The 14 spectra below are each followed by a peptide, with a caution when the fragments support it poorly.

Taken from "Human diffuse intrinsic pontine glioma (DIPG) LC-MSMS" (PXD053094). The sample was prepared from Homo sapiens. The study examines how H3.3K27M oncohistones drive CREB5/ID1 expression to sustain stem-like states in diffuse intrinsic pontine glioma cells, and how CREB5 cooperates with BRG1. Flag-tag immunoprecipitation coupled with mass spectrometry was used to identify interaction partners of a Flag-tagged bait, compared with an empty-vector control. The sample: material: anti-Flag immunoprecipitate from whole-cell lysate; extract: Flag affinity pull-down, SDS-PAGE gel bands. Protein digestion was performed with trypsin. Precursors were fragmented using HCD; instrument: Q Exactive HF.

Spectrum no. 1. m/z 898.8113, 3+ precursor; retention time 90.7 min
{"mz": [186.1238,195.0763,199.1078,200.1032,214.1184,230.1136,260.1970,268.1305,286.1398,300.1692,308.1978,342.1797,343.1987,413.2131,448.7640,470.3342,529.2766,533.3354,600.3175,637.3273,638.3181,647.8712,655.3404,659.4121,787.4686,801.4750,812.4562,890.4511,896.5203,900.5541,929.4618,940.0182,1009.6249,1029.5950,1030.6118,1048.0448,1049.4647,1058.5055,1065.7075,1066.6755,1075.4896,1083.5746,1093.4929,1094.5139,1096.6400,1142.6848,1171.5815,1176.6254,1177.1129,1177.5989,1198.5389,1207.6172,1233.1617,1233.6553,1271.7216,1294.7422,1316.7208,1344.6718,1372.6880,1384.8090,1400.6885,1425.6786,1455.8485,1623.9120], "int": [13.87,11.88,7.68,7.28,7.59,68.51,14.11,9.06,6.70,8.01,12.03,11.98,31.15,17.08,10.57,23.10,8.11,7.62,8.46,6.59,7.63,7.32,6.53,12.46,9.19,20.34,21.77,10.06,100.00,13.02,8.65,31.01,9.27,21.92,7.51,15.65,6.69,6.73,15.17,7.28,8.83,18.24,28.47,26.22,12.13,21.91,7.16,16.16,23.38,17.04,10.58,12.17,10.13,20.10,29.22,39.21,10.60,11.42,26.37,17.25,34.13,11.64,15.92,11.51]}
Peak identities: 260.1970 (y2), 470.3342 (y4), 896.5203 (y8), 448.7640 (y8 2+), 1096.6400 (y10), 1294.7422 (y12), 647.8712 (y12 2+), 801.4750 (y15 2+), 1048.0448 (y20 2+), 1083.5746 (y21 2+), 1176.6254 (y22 2+), 1233.1617 (y23 2+), 230.1136 (b2), 343.1987 (b3), 529.2766 (b4), 600.3175 (b5), 1093.4929 (b10), 1400.6885 (b13), 1075.4896 (b10-H2O), 1372.6880 (a13), 199.1078 (internal TP), 268.1305 (internal PTS-H2O), 286.1398 (internal PTS), 300.1692 (internal LW), 308.1978 (internal PPL), 637.3273 (internal PSQNPI), 1233.6553 (y23 2+ iso1)
Proposed sequence: TQLWASEPGTPPLPTSLPSQNPILK with a sodium ion in place of a proton (+21.982 Da); the site is not settled
Confidence: 40%
Close rivals: nothing close

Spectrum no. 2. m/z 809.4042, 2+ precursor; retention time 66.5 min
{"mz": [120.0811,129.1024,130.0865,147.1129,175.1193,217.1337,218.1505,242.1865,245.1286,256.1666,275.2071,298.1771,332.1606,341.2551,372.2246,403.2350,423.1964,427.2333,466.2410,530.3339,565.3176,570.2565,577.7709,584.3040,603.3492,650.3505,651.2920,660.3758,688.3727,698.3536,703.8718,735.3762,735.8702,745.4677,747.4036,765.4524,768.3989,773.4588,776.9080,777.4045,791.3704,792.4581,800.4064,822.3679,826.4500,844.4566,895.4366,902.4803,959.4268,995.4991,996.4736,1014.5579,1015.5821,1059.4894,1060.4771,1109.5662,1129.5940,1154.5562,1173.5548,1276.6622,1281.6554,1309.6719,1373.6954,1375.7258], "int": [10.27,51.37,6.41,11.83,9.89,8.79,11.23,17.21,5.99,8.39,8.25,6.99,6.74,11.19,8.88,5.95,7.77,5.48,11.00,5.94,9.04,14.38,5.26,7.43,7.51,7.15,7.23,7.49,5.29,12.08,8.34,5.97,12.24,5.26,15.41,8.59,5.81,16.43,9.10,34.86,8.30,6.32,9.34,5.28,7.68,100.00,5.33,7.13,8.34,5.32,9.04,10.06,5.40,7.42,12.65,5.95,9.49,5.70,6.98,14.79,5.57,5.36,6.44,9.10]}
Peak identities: 147.1129 (y1), 218.1505 (y2), 822.3679 (y7), 959.4268 (y8), 1060.4771 (y9), 1173.5548 (y10), 1373.6954 (y12), 735.8702 (y13 2+), 245.1286 (b2), 332.1606 (b3), 1154.5562 (b10), 577.7709 (b10 2+), 651.2920 (b11 2+), 129.1024 (y1-H2O), 130.0865 (y1-NH3), 996.4736 (y9-CH4SO), 1109.5662 (y10-CH4SO), 1309.6719 (y12-CH4SO), 703.8718 (y13-CH4SO 2+), 427.2333 (b4-H2O), 217.1337 (a2), 777.4045 (precursor-CH4SO 2+), 800.4064 (precursor-H2O 2+), 298.1771 (internal PSL), 120.0811 (immonium F)
Proposed sequence: FPSLLTHN[+0.9840]ENM[+15.9949]VAK
Confidence: 50%
Close rivals: FPSLLTHNEN[+0.9840]M[+15.9949]VAK (45%)
The site of the modification is ambiguous.
Taxon: Homo sapiens

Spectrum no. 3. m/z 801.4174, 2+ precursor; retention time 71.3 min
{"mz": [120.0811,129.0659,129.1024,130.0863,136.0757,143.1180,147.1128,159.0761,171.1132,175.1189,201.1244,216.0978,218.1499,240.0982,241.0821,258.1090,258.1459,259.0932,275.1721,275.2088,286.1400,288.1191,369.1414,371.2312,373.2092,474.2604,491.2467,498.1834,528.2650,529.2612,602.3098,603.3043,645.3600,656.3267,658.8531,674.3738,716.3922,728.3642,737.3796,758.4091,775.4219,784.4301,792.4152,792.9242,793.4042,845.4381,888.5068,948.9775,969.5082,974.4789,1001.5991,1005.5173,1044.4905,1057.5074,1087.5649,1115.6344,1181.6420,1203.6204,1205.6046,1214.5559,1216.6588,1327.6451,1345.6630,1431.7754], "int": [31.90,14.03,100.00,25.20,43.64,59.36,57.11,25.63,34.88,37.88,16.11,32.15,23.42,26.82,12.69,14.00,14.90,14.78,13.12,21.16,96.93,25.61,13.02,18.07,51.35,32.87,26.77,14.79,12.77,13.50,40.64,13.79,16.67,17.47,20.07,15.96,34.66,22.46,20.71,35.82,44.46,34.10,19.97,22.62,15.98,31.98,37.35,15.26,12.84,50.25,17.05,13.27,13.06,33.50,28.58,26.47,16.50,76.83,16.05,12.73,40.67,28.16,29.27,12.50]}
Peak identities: 147.1128 (y1), 275.2088 (y2), 969.5082 (y8), 1203.6204 (y10), 602.3098 (y10 2+), 658.8531 (y11 2+), 171.1132 (b2), 286.1400 (b3), 1214.5559 (b11), 1327.6451 (b12), 728.3642 (b13 2+), 129.1024 (y1-H2O), 130.0863 (y1-NH3), 143.1180 (a2), 258.1459 (a3), 792.4152 (precursor-H2O 2+)
Proposed sequence: AVDIPHMDIEALKK + a sodium ion in place of a proton (+21.982 Da) (site open)
Confidence: 90%
Close rivals: nothing close
Taxon: Homo sapiens

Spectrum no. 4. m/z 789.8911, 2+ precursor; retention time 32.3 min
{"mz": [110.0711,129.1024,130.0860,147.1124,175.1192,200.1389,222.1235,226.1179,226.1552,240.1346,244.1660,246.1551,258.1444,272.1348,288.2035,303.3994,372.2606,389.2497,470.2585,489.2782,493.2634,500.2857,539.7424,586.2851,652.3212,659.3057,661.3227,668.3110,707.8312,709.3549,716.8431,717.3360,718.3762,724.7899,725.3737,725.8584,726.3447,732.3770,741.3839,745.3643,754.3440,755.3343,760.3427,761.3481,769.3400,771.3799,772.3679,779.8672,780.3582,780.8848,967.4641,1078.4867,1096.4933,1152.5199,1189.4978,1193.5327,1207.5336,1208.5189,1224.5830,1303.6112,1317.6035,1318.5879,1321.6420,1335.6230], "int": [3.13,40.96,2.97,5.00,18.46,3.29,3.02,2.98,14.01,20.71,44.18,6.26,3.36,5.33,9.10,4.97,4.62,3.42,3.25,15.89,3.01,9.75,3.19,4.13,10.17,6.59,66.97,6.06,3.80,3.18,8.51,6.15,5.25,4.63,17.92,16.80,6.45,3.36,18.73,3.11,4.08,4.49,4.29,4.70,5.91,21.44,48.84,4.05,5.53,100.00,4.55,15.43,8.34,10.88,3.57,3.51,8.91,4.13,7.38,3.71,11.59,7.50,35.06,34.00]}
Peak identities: 147.1124 (y1), 244.1660 (y2), 372.2606 (y3), 967.4641 (y7), 1096.4933 (y8), 1224.5830 (y9), 1321.6420 (y10), 661.3227 (y10 2+), 725.3737 (y11 2+), 258.1444 (b2), 741.3839 (b6), 1078.4867 (b8), 539.7424 (b8 2+), 1207.5336 (b9), 1335.6230 (b10), 668.3110 (b10 2+), 716.8431 (b11 2+), 129.1024 (y1-H2O), 130.0860 (y1-NH3), 226.1552 (y2-H2O), 1303.6112 (y10-H2O), 652.3212 (y10-H2O 2+), 240.1346 (b2-H2O), 1189.4978 (b9-H2O), 1317.6035 (b10-H2O), 1318.5879 (b10-NH3), 659.3057 (b10-H2O 2+), 707.8312 (b11-H2O 2+), 780.8848 (precursor-H2O 2+)
Proposed sequence: EKPKEEEWEKPK plus a sodium ion in place of a proton (+21.982 Da), site not determined
Confidence: 90%
Close rivals: nothing close
Taxon: Homo sapiens

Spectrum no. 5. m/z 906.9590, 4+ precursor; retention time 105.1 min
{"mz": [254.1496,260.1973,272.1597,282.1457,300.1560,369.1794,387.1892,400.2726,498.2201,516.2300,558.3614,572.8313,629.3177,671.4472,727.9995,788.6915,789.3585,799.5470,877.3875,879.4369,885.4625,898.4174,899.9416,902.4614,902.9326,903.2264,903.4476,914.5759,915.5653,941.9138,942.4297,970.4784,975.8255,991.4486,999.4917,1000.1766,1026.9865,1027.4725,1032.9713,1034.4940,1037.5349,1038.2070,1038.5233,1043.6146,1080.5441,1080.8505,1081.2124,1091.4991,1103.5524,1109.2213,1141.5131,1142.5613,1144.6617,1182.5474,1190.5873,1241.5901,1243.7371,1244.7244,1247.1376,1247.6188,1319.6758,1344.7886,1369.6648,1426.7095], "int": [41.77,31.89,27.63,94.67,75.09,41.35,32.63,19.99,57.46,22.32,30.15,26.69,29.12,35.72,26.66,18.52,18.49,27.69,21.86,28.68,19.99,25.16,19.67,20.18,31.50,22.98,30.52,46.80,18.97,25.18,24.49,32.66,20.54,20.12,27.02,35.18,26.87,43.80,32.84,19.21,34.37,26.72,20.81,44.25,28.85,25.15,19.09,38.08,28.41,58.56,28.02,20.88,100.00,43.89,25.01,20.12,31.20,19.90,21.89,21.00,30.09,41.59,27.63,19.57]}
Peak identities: 260.1973 (y2), 558.3614 (y5), 671.4472 (y6), 799.5470 (y7), 400.2726 (y7 2+), 914.5759 (y8), 1043.6146 (y9), 1144.6617 (y10), 572.8313 (y10 2+), 1243.7371 (y11), 1344.7886 (y12), 1026.9865 (b18 2+), 1091.4991 (b19 2+), 902.9326 (b16-H2O 2+), 1142.5613 (b21-H3PO4 2+), 1182.5474 (b21-H2O 2+), 902.4614 (precursor-H2O 4+), 254.1496 (internal SAL-H2O), 272.1597 (internal SAL)
Proposed sequence: ASVS[+79.9663]ELAC[+71.0371]IYSALILHDDEVTVTEDKINALIK
Confidence: 35%
Close rivals: ASVSELAC[+71.0371]IYS[+79.9663]ALILHDDEVTVTEDKINALIK (25%); AS[+79.9663]VSELAC[+71.0371]IYSALILHDDEVTVTEDKINALIK (20%)
The site of the modification is ambiguous.

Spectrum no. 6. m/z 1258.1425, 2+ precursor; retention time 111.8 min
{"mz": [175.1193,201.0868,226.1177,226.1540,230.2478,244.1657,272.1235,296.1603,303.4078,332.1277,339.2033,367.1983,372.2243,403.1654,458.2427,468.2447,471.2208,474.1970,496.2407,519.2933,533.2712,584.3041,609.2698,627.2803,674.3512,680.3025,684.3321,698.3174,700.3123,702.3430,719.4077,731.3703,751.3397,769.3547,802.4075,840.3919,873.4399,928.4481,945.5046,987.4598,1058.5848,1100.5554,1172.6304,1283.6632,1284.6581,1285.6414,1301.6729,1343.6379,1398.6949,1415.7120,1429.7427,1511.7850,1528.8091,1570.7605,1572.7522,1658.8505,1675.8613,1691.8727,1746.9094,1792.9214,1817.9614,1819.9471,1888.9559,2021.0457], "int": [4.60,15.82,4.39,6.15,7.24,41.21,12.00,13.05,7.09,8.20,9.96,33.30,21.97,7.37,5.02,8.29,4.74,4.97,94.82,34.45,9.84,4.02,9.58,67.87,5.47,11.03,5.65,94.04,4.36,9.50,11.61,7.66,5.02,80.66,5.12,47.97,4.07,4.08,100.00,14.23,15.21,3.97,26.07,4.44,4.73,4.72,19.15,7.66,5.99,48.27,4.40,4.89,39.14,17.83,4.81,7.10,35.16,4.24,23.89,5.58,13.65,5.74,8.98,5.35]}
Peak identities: 244.1657 (y2), 372.2243 (y4), 519.2933 (y5), 719.4077 (y7), 945.5046 (y9), 1058.5848 (y10), 1172.6304 (y11), 1301.6729 (y12), 1415.7120 (y13), 1528.8091 (y14), 1675.8613 (y15), 1746.9094 (y16), 296.1603 (b3), 367.1983 (b4), 496.2407 (b5), 627.2803 (b6), 698.3174 (b7), 769.3547 (b8), 840.3919 (b9), 987.4598 (b10), 1343.6379 (b13), 1570.7605 (b15), 226.1540 (y2-H2O), 1283.6632 (y12-H2O), 1284.6581 (y12-NH3), 1398.6949 (y13-NH3), 1511.7850 (y14-NH3), 1658.8505 (y15-NH3), 609.2698 (b6-H2O), 680.3025 (b7-H2O), 751.3397 (b8-H2O), 339.2033 (a4), 468.2447 (a5), 201.0868 (internal AE), 226.1177 (internal GAP), 272.1235 (internal AAE), 332.1277 (internal AEM), 403.1654 (internal AAEM), 471.2208 (internal LNEN)
Proposed sequence: [-18.0106]-ELAAEMAAAFLNENLPESIFGAPK
Confidence: 75%
Close rivals: nothing close

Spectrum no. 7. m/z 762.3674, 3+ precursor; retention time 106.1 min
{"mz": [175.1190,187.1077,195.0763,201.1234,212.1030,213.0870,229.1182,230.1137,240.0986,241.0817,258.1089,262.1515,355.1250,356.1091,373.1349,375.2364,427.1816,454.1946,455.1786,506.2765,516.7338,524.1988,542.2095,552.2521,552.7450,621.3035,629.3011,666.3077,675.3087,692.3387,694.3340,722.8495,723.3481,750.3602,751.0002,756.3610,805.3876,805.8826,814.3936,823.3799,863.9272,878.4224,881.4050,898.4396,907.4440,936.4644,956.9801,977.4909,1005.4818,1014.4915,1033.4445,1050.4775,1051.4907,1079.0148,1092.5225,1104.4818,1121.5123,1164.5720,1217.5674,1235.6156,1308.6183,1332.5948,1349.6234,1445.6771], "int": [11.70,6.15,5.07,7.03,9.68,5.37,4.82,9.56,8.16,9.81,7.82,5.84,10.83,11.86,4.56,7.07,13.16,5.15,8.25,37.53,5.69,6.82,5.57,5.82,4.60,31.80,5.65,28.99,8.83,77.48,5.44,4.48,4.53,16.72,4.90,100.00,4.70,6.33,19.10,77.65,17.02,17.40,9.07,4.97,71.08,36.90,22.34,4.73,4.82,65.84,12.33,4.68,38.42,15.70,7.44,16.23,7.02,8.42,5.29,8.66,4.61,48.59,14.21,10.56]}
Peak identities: 175.1190 (y1), 262.1515 (y2), 375.2364 (y3), 506.2765 (y4), 621.3035 (y5), 692.3387 (y6), 823.3799 (y7), 936.4644 (y8), 1051.4907 (y9), 1164.5720 (y10), 1235.6156 (y11), 750.3602 (y13 2+), 814.3936 (y14 2+), 863.9272 (y15 2+), 907.4440 (y16 2+), 956.9801 (y17 2+), 1014.4915 (y18 2+), 1079.0148 (y19 2+), 258.1089 (b2), 373.1349 (b3), 1050.4775 (b9), 1121.5123 (b10), 1349.6234 (b12), 675.3087 (y6-NH3), 805.3876 (y14-H2O 2+), 805.8826 (y14-NH3 2+), 898.4396 (y16-H2O 2+), 1005.4818 (y18-H2O 2+), 240.0986 (b2-H2O), 241.0817 (b2-NH3), 355.1250 (b3-H2O), 356.1091 (b3-NH3), 454.1946 (b4-H2O), 455.1786 (b4-NH3), 542.2095 (b5-NH3), 1033.4445 (b9-NH3), 1104.4818 (b10-NH3), 1217.5674 (b11-NH3), 1332.5948 (b12-NH3), 1445.6771 (b13-NH3), 230.1137 (a2), 756.3610 (precursor-H2O 3+), 187.1077 (internal VS), 201.1234 (internal LS), 229.1182 (internal LD)
Proposed sequence: QEDVSVQLEALDIMADMLSR with a sodium ion in place of a proton (+21.982 Da) (unlocalised)
Confidence: 90%
Close rivals: nothing close
Taxon: Homo sapiens

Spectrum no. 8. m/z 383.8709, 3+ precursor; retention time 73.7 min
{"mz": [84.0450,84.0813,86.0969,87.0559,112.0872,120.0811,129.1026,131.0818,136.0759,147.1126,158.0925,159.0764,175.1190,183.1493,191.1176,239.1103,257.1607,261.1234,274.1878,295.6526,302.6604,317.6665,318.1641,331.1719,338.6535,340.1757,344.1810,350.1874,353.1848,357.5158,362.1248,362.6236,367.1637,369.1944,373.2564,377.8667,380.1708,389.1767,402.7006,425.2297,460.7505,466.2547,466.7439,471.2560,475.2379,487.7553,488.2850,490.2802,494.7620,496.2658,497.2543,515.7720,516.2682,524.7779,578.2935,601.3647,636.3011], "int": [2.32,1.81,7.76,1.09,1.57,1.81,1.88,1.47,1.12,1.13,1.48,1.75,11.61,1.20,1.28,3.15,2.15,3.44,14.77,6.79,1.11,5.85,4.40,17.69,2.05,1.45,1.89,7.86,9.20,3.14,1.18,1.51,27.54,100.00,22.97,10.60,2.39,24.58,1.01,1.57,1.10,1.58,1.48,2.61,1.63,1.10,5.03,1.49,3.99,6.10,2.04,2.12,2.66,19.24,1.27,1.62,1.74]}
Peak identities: no assignments
Proposed sequence: unknown

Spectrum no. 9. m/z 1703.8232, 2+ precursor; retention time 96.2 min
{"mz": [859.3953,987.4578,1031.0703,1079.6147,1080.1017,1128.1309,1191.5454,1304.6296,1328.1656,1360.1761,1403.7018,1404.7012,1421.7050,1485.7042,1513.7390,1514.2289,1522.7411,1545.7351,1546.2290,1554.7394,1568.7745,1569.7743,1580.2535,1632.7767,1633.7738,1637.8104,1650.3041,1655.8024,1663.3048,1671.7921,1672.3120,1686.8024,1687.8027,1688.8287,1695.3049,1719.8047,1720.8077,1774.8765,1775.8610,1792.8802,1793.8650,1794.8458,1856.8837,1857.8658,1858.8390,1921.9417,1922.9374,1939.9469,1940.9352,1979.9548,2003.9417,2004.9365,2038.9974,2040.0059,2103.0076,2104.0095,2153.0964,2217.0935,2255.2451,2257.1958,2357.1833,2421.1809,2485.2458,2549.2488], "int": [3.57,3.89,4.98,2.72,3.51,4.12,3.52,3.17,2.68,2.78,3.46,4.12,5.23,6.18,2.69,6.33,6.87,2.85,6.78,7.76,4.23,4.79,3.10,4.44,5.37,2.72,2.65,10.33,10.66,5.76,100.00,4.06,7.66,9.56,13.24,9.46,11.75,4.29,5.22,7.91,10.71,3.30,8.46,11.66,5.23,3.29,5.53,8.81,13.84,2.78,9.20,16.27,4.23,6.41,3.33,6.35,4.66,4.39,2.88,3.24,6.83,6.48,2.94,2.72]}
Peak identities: 1485.7042 (y15), 1632.7767 (y16), 1719.8047 (y17), 1404.7012 (y27 2+), 1774.8765 (b16), 1921.9417 (b17), 1421.7050 (y15-CH4SO), 1568.7745 (y16-CH4SO), 1655.8024 (y17-CH4SO), 1857.8658 (y18-H2O), 1858.8390 (y18-NH3), 2004.9365 (y19-H2O), 1513.7390 (b14-H2O), 1695.3049 (precursor-NH3 2+), 1569.7743 (y16-CH4SO iso1), 1633.7738 (y16 iso1), 1720.8077 (y17 iso1), 1922.9374 (b17 iso1)
Proposed sequence: LAEQ[-17.0265]C[+71.0371]GGLQGFLIFRSFGGGTGSGFTSLLM[+15.9949]ER
Confidence: 30%
Close rivals: LAEQC[+71.0371]GGLQ[-17.0265]GFLIFRSFGGGTGSGFTSLLM[+15.9949]ER (5%)
The site of the modification is ambiguous.

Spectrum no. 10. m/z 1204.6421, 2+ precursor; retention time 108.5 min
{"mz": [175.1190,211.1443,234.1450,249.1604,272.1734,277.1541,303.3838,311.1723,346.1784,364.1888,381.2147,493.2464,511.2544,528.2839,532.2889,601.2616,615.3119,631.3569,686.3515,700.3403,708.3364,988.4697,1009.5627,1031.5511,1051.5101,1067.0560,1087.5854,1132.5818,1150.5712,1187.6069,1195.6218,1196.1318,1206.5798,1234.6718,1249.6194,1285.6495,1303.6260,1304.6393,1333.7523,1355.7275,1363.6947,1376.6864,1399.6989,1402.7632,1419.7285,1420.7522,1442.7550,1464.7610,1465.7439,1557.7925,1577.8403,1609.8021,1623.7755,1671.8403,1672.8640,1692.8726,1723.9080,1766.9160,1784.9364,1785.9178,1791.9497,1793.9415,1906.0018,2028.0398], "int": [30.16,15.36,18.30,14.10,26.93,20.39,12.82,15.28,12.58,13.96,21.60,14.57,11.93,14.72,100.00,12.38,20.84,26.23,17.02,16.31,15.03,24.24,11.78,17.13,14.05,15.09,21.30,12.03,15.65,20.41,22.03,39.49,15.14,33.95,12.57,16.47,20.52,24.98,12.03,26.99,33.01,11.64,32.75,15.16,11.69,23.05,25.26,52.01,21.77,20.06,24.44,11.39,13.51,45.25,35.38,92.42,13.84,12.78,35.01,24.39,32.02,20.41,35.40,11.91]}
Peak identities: 234.1450 (y2), 381.2147 (y3), 528.2839 (y4), 615.3119 (y5), 686.3515 (y6), 1009.5627 (y9), 1333.7523 (y12), 1557.7925 (y14), 1671.8403 (y15), 1784.9364 (y16), 277.1541 (b2), 364.1888 (b3), 511.2544 (b4), 988.4697 (b8), 1285.6495 (b11), 1399.6989 (b12), 1609.8021 (b14), 1793.9415 (b16), 2028.0398 (b18), 1402.7632 (y13-H2O), 1766.9160 (y16-H2O), 346.1784 (b3-H2O), 493.2464 (b4-H2O), 249.1604 (a2), 1195.6218 (precursor-H2O 2+), 1196.1318 (precursor-NH3 2+)
Proposed sequence: LYSFLLNDSPLNPLLASFFSK, carrying a sodium ion in place of a proton (+21.982 Da) at an undetermined site
Confidence: 90%
Close rivals: nothing close
Taxon: Homo sapiens

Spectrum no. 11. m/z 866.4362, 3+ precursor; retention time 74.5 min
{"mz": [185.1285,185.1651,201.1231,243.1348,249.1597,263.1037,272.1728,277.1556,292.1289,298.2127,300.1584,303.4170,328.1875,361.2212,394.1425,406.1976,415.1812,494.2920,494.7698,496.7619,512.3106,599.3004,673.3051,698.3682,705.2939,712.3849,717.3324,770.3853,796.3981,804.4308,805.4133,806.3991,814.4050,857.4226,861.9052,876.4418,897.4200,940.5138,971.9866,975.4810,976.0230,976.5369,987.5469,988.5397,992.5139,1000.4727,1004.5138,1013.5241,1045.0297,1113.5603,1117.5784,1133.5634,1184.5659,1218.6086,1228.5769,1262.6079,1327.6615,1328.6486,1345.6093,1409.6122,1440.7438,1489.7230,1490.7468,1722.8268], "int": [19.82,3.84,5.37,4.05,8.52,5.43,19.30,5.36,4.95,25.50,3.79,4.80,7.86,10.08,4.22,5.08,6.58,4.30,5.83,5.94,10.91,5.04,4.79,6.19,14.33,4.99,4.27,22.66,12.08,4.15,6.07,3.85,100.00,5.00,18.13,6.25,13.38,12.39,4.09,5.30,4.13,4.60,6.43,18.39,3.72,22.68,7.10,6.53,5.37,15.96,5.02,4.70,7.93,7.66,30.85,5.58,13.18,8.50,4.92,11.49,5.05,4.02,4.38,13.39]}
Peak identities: 804.4308 (y7), 988.5397 (y9), 494.7698 (y9 2+), 1117.5784 (y10), 805.4133 (b7), 876.4418 (b8), 1004.5138 (b9), 1218.6086 (b11), 897.4200 (b16 2+), 796.3981 (b14-H2O 2+)
Proposed sequence: GIYKDDIAQVDYVEPSQN[+0.9840]TISLK
Confidence: 40%
Close rivals: GIYKDDIAQVDYVEPSQ[+0.9840]NTISLK (10%)
The site of the modification is ambiguous.

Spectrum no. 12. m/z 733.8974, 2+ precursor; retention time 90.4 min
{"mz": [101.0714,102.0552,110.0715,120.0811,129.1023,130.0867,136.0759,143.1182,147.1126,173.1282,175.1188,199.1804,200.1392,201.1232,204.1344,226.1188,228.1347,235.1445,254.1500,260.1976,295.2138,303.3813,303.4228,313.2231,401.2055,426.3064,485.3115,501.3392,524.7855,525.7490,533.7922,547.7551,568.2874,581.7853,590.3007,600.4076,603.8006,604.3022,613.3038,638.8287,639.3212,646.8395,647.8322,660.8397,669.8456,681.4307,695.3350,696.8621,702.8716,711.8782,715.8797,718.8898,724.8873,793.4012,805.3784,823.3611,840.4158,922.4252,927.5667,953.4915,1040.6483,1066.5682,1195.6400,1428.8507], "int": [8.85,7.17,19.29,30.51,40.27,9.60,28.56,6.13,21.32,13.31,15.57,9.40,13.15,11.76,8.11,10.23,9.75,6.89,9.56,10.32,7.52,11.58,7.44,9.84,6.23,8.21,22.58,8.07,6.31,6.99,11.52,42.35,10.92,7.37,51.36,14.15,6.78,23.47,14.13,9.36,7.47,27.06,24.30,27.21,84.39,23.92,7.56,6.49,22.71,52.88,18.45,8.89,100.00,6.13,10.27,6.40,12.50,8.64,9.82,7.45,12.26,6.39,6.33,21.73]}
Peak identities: 147.1126 (y1), 260.1976 (y2), 501.3392 (y4), 600.4076 (y5), 840.4158 (y7), 953.4915 (y8), 533.7922 (y9 2+), 1195.6400 (y10), 401.2055 (b4), 129.1023 (y1-H2O), 130.0867 (y1-NH3), 524.7855 (y9-H2O 2+), 696.8621 (y12-NH3 2+), 254.1500 (b3-H2O), 724.8873 (precursor-H2O 2+), 101.0714 (immonium Q), 102.0552 (immonium E)
Proposed sequence: GTIEILSDVQLIK with a potassium ion in place of a proton (+37.956 Da); the site is not settled
Confidence: 75%
Close rivals: nothing close

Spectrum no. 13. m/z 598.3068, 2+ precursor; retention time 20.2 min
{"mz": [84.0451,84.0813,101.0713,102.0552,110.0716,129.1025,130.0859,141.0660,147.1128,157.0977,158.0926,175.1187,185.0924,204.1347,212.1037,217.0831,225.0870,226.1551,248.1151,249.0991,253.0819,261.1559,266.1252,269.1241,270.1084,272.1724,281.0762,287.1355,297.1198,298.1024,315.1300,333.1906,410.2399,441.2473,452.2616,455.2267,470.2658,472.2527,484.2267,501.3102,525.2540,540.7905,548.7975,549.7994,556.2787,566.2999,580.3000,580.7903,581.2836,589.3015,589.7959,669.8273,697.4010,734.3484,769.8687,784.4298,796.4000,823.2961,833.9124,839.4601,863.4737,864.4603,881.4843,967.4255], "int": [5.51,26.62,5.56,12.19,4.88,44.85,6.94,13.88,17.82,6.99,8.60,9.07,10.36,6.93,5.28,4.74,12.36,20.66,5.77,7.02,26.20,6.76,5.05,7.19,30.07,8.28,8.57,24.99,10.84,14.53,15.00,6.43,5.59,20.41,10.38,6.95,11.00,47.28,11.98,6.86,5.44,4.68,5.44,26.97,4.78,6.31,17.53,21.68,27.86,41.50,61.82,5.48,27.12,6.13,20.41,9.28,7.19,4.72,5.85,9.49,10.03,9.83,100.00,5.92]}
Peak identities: 147.1128 (y1), 261.1559 (y2), 472.2527 (y4), 697.4010 (y6), 784.4298 (y7), 881.4843 (y8), 441.2473 (y8 2+), 315.1300 (b2), 525.2540 (b9 2+), 129.1025 (y1-H2O), 130.0859 (y1-NH3), 455.2267 (y4-NH3), 863.4737 (y8-H2O), 864.4603 (y8-NH3), 297.1198 (b2-H2O), 298.1024 (b2-NH3), 158.0926 (a1), 287.1355 (a2), 589.3015 (precursor-H2O 2+), 589.7959 (precursor-NH3 2+), 157.0977 (internal PS-CO), 185.0924 (internal PS), 212.1037 (internal PN), 226.1551 (internal PK), 410.2399 (internal PSPK), 84.0451 (immonium E-H2O), 84.0813 (immonium K-NH3), 101.0713 (immonium Q), 102.0552 (immonium E)
Proposed sequence: [+57.0215]-QEPSPKPNNK
Confidence: 70%
Close rivals: nothing close

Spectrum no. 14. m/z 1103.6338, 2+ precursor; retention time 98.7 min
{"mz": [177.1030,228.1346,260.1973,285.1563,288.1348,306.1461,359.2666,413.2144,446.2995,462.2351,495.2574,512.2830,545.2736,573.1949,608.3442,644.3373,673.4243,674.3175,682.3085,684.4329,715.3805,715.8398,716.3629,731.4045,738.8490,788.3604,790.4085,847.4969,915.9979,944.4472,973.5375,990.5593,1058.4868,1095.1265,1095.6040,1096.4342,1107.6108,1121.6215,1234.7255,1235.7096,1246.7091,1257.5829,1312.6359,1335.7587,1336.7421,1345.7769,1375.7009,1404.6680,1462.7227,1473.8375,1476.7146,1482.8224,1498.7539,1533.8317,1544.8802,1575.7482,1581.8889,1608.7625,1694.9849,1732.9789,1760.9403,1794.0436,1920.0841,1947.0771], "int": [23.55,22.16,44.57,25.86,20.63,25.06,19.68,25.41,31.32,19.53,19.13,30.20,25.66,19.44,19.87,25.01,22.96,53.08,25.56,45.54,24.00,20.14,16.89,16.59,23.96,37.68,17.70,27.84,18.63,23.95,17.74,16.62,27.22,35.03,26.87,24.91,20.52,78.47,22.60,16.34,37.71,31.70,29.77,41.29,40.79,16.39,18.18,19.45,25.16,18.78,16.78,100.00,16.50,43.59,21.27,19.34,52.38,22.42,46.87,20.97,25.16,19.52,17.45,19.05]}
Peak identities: 260.1973 (y2), 359.2666 (y3), 446.2995 (y4), 673.4243 (y6), 1121.6215 (y10), 1335.7587 (y12), 1482.8224 (y13), 1581.8889 (y14), 1694.9849 (y15), 1794.0436 (y16), 228.1346 (b2), 285.1563 (b3), 413.2144 (b4), 512.2830 (b5), 1533.8317 (b14), 1947.0771 (b18), 495.2574 (b5-NH3), 608.3442 (b6-NH3), 1095.1265 (precursor-NH3 2+)
Proposed sequence: LNGQVLVFTLPLTDQVSVIK + a sodium ion in place of a proton (+21.982 Da) (site open)
Confidence: 90%
Close rivals: nothing close
Taxon: Homo sapiens